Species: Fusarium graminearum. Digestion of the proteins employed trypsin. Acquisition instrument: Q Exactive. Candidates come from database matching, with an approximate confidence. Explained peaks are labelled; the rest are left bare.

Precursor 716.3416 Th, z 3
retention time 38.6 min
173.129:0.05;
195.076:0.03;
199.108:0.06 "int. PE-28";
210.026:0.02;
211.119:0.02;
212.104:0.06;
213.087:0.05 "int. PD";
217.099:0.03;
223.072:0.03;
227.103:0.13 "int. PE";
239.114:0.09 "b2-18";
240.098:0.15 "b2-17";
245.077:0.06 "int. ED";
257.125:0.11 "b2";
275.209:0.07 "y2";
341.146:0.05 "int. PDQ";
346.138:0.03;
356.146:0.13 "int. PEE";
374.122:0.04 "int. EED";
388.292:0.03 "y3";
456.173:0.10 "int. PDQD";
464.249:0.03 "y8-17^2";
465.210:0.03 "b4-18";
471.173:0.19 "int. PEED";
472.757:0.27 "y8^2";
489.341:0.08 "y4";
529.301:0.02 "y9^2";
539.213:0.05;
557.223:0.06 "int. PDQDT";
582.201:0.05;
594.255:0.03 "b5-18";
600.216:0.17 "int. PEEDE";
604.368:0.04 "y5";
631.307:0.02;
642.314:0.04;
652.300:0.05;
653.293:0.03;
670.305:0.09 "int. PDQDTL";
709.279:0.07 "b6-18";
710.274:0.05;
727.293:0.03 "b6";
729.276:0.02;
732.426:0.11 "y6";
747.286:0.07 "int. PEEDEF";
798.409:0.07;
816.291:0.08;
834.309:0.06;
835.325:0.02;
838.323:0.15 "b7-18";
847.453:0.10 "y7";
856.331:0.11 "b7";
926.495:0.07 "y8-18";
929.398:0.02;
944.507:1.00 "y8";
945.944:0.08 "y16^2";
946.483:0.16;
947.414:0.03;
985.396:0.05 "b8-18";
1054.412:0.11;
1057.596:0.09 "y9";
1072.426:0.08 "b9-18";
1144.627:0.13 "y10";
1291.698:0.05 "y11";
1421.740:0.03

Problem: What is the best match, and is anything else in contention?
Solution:
1. QQPEEDEFSLPDQDTLKK - 99%

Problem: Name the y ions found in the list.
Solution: y2, y3, y4, y5, y6, y7, y8, y9, y10, y11 and y16.

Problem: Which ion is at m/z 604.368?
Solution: m/z: 604.368 | Ion: y5 | Description: the last 5 residues (DTLKK), charge 1+